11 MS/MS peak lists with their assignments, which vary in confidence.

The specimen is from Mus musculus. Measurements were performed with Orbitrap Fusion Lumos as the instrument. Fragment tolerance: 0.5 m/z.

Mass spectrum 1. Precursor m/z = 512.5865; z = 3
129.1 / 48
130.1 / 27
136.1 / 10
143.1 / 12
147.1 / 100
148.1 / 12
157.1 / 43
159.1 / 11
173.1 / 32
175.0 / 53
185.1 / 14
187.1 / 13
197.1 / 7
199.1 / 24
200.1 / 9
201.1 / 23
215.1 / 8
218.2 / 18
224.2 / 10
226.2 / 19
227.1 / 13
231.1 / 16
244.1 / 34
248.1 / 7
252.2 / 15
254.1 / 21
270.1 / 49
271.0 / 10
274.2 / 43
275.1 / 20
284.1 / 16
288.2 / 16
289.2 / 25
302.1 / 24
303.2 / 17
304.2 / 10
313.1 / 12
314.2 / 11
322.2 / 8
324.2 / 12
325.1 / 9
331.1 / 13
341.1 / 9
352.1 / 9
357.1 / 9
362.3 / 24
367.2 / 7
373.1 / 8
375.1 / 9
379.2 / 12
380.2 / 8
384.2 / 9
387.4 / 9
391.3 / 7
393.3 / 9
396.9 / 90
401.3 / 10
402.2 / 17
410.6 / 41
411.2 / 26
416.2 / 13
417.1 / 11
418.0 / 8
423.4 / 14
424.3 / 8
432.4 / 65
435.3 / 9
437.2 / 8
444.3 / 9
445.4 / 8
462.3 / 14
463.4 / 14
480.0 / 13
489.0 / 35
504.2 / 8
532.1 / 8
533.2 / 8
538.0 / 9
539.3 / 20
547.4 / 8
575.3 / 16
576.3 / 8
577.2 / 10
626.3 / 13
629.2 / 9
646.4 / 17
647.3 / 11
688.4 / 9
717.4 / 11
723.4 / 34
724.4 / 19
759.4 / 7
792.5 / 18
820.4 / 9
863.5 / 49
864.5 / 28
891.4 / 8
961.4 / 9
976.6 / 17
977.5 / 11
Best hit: SSSSLLAS[Phospho]PSHIAAK, almost certain
Mods: phosphorylation on S8
Formula: C62H107N18O25P
Bonds covered: 11 of 14
From protein: Extended synaptotagmin-2 (Esyt2, Q3TZZ7)
Residues: 660-674
Species: Mus musculus
Measured neutral mass: 1534.738 Da
Order not fixed by the main ion series: S3-L5
Matched peaks: 147.1 = y1, 218.2 = y2, 289.2 = y3, 402.2 = y4, 539.3 = y5, 270.1 = y5²⁺, 626.3 = y6, 723.4 = y7, 362.3 = y7²⁺, 961.4 = y9, 538.0 = y10²⁺, 175.0 = b2, 462.3 = b5, 575.3 = b6, 646.4 = b7, 129.1 = y1-H2O, 201.1 = y2-NH3, 384.2 = y4-H2O, 863.5 = y9-H3PO4, 432.4 = y9-H3PO4²⁺, 976.6 = y10-H3PO4, 489.0 = y10-H3PO4²⁺, 157.1 = b2-H2O, 244.1 = b3-H2O, 331.1 = b4-H2O, 396.9 = y8-H3PO4²⁺ or y11³⁺, 480.0 = precursor-H3PO4³⁺, 724.4 = y7 13C, 864.5 = y9-H3PO4 13C, 977.5 = y10-H3PO4 13C

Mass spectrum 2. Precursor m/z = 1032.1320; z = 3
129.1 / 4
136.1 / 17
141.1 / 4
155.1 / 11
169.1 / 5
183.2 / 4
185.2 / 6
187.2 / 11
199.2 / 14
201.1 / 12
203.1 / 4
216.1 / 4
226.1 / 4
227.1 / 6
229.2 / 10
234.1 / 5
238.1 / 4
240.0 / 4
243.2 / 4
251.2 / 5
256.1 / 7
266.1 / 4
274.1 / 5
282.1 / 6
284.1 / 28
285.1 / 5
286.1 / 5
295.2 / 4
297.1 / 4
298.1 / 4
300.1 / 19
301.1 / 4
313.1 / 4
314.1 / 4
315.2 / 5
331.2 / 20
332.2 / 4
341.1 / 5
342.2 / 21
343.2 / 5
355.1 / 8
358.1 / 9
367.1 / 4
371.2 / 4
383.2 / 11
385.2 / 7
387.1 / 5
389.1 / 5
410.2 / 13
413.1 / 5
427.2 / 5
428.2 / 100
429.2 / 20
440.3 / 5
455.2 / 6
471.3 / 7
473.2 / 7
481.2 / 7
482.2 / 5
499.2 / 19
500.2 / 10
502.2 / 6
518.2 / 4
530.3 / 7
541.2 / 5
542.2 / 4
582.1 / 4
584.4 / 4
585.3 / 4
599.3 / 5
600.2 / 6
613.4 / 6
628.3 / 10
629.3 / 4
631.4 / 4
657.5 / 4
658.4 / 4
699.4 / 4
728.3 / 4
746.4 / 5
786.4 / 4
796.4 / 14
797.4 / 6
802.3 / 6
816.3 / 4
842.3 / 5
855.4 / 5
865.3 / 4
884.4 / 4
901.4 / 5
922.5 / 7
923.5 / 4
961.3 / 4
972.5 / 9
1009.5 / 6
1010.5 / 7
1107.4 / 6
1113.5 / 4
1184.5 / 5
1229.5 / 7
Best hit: LIDLEDSADVGEQPGEVGYSGS[Phospho]PAEAPPSK, highly likely; alternatively LIDLEDSADVGEQPGEVGYS[Phospho]GSPAEAPPSK, less likely
Positional isomers that this scan does not fully resolve.
Mods: phosphorylation on S22
Formula: C129H201N32O54P
Bonds covered: 14 of 29
From protein: RalBP1-associated Eps domain-containing protein 1 (Reps1, O54916)
Residues: 371-400
Species: Mus musculus
Measured neutral mass: 3093.374 Da
Order not fixed by the main ion series: D6-S7, A8-D9, V10-Q13, P14-Y19, S20-S22, P23-A24, S29-K30
Matched peaks (top candidate): 234.1 = y2, 331.2 = y3, 428.2 = y4, 499.2 = y5, 628.3 = y6, 796.4 = y8, 1107.4 = y11, 855.4 = y17²⁺, 227.1 = b2, 342.2 = b3, 455.2 = b4, 584.4 = b5, 786.4 = b7, 972.5 = b9, 129.1 = y1-H2O, 216.1 = y2-H2O, 410.2 = y4-H2O, 481.2 = y5-H2O, 922.5 = y10-H3PO4, 1009.5 = y11-H3PO4, 199.2 = a2, 136.1 = Y immonium, 429.2 = y4 13C, 629.3 = y6 13C, 797.4 = y8 13C, 923.5 = y10-H3PO4 13C

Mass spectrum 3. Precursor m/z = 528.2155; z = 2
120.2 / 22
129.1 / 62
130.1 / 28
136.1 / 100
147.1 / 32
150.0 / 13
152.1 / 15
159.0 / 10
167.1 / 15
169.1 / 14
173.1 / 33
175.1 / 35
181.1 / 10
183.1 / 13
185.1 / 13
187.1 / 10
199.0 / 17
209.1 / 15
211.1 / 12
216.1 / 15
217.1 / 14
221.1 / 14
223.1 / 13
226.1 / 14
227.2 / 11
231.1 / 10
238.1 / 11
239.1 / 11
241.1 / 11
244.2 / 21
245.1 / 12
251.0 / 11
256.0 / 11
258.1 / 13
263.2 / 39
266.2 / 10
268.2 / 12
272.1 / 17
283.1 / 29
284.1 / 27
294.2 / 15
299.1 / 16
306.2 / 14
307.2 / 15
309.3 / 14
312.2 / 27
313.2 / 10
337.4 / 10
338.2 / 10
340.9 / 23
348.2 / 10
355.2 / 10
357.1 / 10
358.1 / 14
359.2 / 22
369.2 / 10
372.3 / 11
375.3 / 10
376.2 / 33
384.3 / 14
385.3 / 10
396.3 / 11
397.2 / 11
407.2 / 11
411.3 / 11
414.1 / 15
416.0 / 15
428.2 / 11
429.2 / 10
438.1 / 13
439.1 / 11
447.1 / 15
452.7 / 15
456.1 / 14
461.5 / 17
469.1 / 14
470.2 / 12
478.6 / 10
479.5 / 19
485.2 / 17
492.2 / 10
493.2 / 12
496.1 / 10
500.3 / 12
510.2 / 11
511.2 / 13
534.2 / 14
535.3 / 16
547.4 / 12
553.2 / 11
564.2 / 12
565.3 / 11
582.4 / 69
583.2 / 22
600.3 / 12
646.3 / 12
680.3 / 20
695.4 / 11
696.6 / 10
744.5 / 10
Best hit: M[Oxidation]DLPGS[Phospho]PSR, more likely than not; alternatively M[Oxidation]DLPGSPS[Phospho]R, less likely
Positional isomers that this scan does not fully resolve.
From protein: Tau-tubulin kinase 1 (Ttbk1, Q6PCN3)
Residues: 479-487
Species: Mus musculus
Measured neutral mass: 1054.416 Da
Matched peaks (top candidate): 175.1 = y1, 359.2 = y3, 583.2 = y5, 680.3 = y6, 263.2 = b2, 376.2 = b3, 244.2 = y2-H2O, 428.2 = y4-H3PO4, 582.4 = y6-H3PO4, 695.4 = y7-H3PO4, 348.2 = a3

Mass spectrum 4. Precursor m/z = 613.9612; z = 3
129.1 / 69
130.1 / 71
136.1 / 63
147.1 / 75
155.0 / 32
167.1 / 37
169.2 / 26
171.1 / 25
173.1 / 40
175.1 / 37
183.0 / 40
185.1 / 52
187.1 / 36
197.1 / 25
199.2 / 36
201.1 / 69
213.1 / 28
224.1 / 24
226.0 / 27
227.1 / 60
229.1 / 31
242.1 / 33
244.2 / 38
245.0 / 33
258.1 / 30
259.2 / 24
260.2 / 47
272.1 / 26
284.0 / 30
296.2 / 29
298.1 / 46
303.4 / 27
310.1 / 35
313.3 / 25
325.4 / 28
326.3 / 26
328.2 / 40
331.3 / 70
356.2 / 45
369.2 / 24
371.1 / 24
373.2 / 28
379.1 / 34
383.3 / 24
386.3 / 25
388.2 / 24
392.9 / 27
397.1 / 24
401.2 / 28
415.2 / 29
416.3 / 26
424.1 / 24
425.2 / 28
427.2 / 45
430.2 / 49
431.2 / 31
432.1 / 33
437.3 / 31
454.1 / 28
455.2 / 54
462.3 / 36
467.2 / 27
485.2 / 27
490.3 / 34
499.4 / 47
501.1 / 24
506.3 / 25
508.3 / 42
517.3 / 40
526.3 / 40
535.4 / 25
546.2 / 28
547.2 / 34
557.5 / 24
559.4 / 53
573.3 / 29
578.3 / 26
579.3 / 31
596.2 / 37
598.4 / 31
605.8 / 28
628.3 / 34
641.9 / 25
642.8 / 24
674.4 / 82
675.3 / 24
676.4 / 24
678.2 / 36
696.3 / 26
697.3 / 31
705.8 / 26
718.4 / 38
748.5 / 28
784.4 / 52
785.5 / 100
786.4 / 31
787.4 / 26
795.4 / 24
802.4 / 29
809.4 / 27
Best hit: ETS[Phospho]PETSLIQDEVALK, about even; alternatively ETSPETS[Phospho]LIQDEVALK, about even; alternatively ETSPET[Phospho]SLIQDEVALK, less likely; alternatively ET[Phospho]SPETSLIQDEVALK, less likely
Positional isomers that this scan does not fully resolve.
From protein: Microtubule-associated protein 2 (Map2, P20357)
Residues: 1159-1174
Species: Mus musculus
Measured neutral mass: 1838.862 Da
Matched peaks (top candidate): 147.1 = y1, 260.2 = y2, 331.3 = y3, 430.2 = y4, 559.4 = y5, 674.4 = y6, 802.4 = y7, 705.8 = b12²⁺, 129.1 = y1-H2O, 213.1 = b2-H2O, 397.1 = b4-H3PO4, 675.3 = y6 13C

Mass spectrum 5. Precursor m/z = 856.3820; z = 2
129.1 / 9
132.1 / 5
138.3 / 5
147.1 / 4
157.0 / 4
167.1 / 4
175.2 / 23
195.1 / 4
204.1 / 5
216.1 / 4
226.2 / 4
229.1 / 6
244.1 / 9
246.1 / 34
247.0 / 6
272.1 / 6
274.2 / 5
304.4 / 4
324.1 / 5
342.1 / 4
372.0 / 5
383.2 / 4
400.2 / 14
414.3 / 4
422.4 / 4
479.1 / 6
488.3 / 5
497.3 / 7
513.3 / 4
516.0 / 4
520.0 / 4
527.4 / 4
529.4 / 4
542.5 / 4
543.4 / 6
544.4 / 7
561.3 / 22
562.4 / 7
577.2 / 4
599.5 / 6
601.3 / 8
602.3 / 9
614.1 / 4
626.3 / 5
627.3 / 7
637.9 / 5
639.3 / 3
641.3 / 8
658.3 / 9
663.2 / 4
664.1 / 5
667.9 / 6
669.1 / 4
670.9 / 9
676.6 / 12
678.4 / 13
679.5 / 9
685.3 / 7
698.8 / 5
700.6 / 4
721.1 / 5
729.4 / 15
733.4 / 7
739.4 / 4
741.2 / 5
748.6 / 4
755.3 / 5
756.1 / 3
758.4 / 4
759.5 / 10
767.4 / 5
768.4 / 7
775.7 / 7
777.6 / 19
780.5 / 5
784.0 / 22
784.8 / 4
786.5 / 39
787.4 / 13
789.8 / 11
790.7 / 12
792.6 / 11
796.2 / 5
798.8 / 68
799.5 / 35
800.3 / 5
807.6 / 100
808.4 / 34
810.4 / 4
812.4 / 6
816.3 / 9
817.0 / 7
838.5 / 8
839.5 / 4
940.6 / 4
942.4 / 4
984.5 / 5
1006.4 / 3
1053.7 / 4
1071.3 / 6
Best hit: GWRPS[Phospho]SREDSVEAR, about even; alternatively GWRPSSREDS[Phospho]VEAR, about even; alternatively GWRPSS[Phospho]REDSVEAR, less likely
Positional isomers that this scan does not fully resolve.
From protein: Chromogranin-A (Chga, P26339)
Residues: 405-418
Species: Mus musculus
Measured neutral mass: 1710.749 Da
Matched peaks (top candidate): 175.2 = y1, 246.1 = y2, 561.3 = y5, 244.1 = b2, 400.2 = b3, 497.3 = b4, 229.1 = y2-NH3, 658.3 = y6-H2O, 226.2 = b2-H2O, 383.2 = b3-NH3, 216.1 = a2, 807.6 = precursor-H3PO4²⁺, 562.4 = y5 13C

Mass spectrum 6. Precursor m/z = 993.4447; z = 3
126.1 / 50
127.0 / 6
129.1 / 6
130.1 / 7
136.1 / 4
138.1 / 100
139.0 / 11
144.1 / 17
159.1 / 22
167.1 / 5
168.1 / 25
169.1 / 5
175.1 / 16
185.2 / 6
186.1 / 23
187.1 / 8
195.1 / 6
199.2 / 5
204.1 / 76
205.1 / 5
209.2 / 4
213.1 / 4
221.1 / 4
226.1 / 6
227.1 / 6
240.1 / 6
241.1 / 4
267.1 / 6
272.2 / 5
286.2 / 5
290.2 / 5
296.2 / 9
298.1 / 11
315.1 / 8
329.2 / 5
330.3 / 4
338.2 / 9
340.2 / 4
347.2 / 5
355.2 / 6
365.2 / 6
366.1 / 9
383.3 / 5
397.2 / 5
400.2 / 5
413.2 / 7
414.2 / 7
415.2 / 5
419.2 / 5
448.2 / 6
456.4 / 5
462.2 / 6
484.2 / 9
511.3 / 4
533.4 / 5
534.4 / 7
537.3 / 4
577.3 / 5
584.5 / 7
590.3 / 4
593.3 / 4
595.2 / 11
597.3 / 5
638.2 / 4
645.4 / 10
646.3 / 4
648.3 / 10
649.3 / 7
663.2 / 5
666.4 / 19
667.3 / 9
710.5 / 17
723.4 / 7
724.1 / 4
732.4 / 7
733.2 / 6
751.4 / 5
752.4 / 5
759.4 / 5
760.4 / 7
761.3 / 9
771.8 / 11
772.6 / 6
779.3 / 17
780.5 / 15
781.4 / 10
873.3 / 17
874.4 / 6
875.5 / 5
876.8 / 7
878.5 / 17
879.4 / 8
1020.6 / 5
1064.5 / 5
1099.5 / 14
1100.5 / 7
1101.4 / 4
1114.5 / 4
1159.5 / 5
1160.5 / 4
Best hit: EHAQEAIVWQQPPPTS[Phospho]PEPLEDEDR, highly likely; alternatively EHAQEAIVWQQPPPT[Phospho]SPEPLEDEDR, less likely
Positional isomers that this scan does not fully resolve.
Mods: phosphorylation on S16
Formula: C126H189N34O48P
Bonds covered: 13 of 24
From protein: Protein phosphatase 1 regulatory subunit 16A (Ppp1r16a, Q923M0)
Residues: 364-388
Species: Mus musculus
Measured neutral mass: 2977.312 Da
Order not fixed by the main ion series: E1-H2, Q4-E5, Q10-S16, P17-E18, P19-L20, E21-D22
Matched peaks (top candidate): 175.1 = y1, 290.2 = y2, 419.2 = y3, 663.2 = y5, 873.3 = y7, 1099.5 = y9, 267.1 = b2, 338.2 = b3, 595.2 = b5, 298.1 = b5²⁺, 666.4 = b6, 779.3 = b7, 878.5 = b8, 1064.5 = b9, 272.2 = y2-H2O, 732.4 = y13-H3PO4²⁺, 448.2 = b4-H2O, 648.3 = b6-H2O, 761.3 = b7-H2O, 159.1 = W immonium, 667.3 = b6 13C, 874.4 = y7 13C, 879.4 = b8 13C

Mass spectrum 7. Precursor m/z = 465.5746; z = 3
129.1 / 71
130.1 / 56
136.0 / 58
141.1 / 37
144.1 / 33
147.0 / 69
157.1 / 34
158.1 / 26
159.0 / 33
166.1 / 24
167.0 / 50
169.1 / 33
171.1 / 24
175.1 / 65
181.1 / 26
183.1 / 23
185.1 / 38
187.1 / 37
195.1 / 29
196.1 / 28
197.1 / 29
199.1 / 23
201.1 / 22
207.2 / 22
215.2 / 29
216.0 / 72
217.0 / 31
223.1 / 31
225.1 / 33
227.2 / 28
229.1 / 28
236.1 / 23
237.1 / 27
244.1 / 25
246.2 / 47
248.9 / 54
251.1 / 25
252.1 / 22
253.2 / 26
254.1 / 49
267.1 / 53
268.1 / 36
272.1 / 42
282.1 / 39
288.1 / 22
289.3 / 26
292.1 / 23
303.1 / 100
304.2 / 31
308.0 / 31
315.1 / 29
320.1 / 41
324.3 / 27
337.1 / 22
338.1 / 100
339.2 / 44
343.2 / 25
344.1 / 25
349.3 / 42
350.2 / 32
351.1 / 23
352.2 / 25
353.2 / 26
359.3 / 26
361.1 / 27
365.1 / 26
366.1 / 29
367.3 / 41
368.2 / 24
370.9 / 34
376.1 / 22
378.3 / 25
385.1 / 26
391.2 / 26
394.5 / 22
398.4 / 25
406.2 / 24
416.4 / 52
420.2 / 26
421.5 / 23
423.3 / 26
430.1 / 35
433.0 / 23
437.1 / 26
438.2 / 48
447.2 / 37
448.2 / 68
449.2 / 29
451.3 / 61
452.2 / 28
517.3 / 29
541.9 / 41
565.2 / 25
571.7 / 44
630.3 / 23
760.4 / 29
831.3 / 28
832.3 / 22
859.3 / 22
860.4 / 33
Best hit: EHALLAY[Phospho]TLGVK, highly likely
Mods: phosphorylation on Y7
Formula: C61H100N15O20P
Bonds covered: 9 of 11
Measured neutral mass: 1393.702 Da
Order not fixed by the main ion series: E1-H2, T8-L9
Matched peaks: 147.0 = y1, 246.2 = y2, 303.1 = y3, 517.3 = y5, 760.4 = y6, 831.3 = y7, 267.1 = b2, 338.1 = b3, 451.3 = b4, 129.1 = y1-H2O, 416.4 = y4 or y7²⁺

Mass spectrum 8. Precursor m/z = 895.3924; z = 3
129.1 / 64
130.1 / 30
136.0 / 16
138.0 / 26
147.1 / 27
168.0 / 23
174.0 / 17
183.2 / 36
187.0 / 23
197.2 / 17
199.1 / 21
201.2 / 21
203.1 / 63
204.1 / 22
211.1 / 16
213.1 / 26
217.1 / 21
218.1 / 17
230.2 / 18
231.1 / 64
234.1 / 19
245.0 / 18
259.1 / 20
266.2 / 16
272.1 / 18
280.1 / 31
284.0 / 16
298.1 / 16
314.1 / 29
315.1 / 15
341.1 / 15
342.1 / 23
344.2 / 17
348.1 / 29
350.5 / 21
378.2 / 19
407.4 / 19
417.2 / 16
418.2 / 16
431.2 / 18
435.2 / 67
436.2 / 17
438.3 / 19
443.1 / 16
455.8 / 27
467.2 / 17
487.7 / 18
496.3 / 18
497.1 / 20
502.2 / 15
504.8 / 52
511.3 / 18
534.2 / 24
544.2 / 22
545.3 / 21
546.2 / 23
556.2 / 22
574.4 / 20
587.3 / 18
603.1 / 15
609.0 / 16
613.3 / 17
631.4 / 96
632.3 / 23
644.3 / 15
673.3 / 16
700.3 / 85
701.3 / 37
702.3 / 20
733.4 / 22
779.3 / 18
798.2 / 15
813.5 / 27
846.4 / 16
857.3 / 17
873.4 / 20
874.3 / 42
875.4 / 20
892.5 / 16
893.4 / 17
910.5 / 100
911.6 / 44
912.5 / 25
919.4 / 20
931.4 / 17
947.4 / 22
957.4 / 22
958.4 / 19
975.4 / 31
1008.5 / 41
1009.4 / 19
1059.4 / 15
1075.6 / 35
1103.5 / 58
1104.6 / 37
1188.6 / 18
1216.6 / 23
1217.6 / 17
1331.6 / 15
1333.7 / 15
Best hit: TEEDRENTQIDDTEPLS[Phospho]PVSNSK, almost certain
Mods: phosphorylation on S17
Formula: C105H171N30O50P
Bonds covered: 14 of 22
From protein: TP53-binding protein 1 (Tp53bp1, P70399)
Residues: 536-558
Species: Mus musculus
Measured neutral mass: 2683.155 Da
Order not fixed by the main ion series: T1-E2, E3-N7, D12-E14, P15-L16
Matched peaks: 147.1 = y1, 234.1 = y2, 348.1 = y3, 435.2 = y4, 534.2 = y5, 631.4 = y6, 798.2 = y7, 1008.5 = y9, 504.8 = y9²⁺, 231.1 = b2, 874.3 = b7, 975.4 = b8, 1103.5 = b9, 1216.6 = b10, 609.0 = b10²⁺, 1331.6 = b11, 129.1 = y1-H2O, 417.2 = y4-H2O, 700.3 = y7-H3PO4, 813.5 = y8-H3PO4, 910.5 = y9-H3PO4, 213.1 = b2-H2O, 342.1 = b3-H2O, 857.3 = b7-NH3, 203.1 = a2, 947.4 = a8, 1188.6 = a10, 613.3 = b5-H2O or y6-H2O, 846.4 = a7 or y15-H2O²⁺, 436.2 = y4 13C, 632.3 = y6 13C, 701.3 = y7-H3PO4 13C, 875.4 = b7 13C, 911.6 = y9-H3PO4 13C, 1009.4 = y9 13C, 1104.6 = b9 13C, 1217.6 = b10 13C

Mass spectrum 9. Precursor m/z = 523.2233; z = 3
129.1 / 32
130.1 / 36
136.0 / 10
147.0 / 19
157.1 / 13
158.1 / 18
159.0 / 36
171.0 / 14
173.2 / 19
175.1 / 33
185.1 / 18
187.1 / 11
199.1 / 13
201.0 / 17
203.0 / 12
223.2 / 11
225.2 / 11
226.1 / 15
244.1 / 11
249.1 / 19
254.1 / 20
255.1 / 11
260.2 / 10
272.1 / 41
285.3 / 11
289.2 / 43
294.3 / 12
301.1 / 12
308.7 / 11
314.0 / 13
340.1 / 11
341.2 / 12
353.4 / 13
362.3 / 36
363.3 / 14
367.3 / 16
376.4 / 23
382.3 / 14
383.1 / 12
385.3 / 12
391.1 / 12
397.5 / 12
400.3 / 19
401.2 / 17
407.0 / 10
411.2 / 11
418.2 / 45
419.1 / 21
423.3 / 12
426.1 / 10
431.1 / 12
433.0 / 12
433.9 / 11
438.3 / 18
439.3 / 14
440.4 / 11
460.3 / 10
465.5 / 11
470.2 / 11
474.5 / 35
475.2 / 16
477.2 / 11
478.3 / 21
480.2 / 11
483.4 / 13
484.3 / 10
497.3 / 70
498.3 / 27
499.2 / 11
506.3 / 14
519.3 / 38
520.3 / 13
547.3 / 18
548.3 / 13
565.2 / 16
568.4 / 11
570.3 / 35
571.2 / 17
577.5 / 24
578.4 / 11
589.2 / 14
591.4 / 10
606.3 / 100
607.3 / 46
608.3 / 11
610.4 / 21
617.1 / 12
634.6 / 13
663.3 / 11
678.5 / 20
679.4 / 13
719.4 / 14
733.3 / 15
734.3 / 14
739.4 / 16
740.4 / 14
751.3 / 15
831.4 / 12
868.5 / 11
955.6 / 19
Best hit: SPS[Phospho]HSSWLSTEGGR, about even; alternatively S[Phospho]PSHSSWLSTEGGR, less likely; alternatively SPSHS[Phospho]SWLSTEGGR, less likely; alternatively SPSHSS[Phospho]WLSTEGGR, less likely
Positional isomers that this scan does not fully resolve.
From protein: Rab11 family-interacting protein 5 (Rab11fip5, Q8R361)
Residues: 278-291
Species: Mus musculus
Measured neutral mass: 1566.648 Da
Matched peaks (top candidate): 175.1 = y1, 289.2 = y3, 418.2 = y4, 519.3 = y5, 606.3 = y6, 719.4 = y7, 185.1 = b2, 663.3 = b6, 158.1 = y1-NH3, 272.1 = y3-NH3, 589.2 = y6-NH3, 254.1 = b3-H3PO4, 391.1 = b4-H3PO4, 565.2 = b6-H3PO4, 751.3 = b7-H3PO4, 376.4 = b7-H3PO4²⁺, 591.4 = b11-H3PO4²⁺, 157.1 = a2 or y1-H2O, 159.0 = W immonium, 520.3 = y5 13C, 607.3 = y6 13C

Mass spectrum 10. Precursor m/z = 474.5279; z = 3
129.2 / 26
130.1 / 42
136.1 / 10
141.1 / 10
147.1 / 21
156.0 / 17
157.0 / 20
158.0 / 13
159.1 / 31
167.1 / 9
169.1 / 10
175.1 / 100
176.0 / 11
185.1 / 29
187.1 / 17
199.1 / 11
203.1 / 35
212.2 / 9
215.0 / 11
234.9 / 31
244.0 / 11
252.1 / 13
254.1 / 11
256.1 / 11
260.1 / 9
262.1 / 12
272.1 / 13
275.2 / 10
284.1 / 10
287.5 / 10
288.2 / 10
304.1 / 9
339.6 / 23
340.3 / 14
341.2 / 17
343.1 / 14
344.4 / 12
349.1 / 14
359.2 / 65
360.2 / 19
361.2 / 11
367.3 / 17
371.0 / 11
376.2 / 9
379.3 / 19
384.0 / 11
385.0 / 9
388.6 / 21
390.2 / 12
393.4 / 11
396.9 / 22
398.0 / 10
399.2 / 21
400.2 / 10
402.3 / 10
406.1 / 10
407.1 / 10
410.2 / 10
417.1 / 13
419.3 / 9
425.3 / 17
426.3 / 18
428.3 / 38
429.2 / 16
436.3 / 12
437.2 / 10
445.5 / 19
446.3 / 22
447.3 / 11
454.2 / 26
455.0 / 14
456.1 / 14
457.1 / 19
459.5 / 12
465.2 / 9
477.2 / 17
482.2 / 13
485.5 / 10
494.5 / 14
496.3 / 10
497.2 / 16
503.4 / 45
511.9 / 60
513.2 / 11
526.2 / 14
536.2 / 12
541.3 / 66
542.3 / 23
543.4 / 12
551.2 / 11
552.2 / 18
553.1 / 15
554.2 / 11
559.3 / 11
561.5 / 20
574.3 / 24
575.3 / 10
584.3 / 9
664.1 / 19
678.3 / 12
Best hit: DSVDDNHLS[Phospho]PSR, almost certain
Mods: phosphorylation on S9
Formula: C53H85N18O26P
Bonds covered: 6 of 11
From protein: Potassium voltage-gated channel subfamily B member 2 (Kcnb2, A6H8H5)
Residues: 480-491
Species: Mus musculus
Measured neutral mass: 1420.562 Da
Order not fixed by the main ion series: D1-S2, V3-D4, D5-L8
Matched peaks: 175.1 = y1, 262.1 = y2, 359.2 = y3, 526.2 = y4, 503.4 = y8²⁺, 203.1 = b2, 417.1 = b4, 428.3 = y4-H3PO4, 541.3 = y5-H3PO4, 511.9 = y9-H3PO4²⁺, 360.2 = y3 13C, 542.3 = y5-H3PO4 13C

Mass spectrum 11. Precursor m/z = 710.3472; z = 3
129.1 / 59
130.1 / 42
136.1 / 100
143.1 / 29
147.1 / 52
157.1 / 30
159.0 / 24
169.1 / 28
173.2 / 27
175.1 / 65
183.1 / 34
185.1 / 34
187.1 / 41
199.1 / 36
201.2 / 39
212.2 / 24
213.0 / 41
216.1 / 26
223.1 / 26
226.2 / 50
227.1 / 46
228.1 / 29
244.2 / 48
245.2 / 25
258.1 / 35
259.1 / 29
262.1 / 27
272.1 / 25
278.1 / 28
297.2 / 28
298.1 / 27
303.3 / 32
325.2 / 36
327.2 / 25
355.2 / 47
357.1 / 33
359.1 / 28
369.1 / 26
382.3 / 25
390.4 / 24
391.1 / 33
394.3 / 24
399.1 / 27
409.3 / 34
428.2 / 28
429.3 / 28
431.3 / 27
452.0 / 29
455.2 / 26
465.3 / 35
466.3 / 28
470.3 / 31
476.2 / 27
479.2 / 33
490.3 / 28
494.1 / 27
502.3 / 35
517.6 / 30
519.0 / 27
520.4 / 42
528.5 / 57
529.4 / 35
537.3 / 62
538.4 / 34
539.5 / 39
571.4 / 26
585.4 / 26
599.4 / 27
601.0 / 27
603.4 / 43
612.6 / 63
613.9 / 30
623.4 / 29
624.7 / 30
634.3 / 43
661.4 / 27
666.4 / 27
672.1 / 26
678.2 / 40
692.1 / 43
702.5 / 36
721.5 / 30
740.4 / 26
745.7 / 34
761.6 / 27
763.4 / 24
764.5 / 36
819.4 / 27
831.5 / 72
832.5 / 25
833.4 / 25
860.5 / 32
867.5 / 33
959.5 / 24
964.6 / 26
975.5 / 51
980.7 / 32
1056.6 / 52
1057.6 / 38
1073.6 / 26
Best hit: TRVPT[Phospho]PEPDPQEVLDLSR, highly likely
Mods: phosphorylation on T5
Formula: C88H146N25O34P
Bonds covered: 9 of 17
From protein: F-box only protein 27 (Fbxo27, Q6DIA9)
Residues: 8-25
Species: Mus musculus
Measured neutral mass: 2128.020 Da
Order not fixed by the main ion series: T1-R2, V3-D9, D15-L16
Matched peaks: 175.1 = y1, 262.1 = y2, 490.3 = y4, 603.4 = y5, 702.5 = y6, 831.5 = y7, 959.5 = y8, 1056.6 = y9, 258.1 = b2, 1073.6 = b9, 157.1 = y1-H2O, 585.4 = y5-H2O, 763.4 = b7-H3PO4, 382.3 = b7-H3PO4²⁺, 860.5 = b8-H3PO4, 601.0 = b11-H3PO4²⁺, 537.3 = b9²⁺ or b5-H3PO4, 832.5 = y7 13C, 1057.6 = y9 13C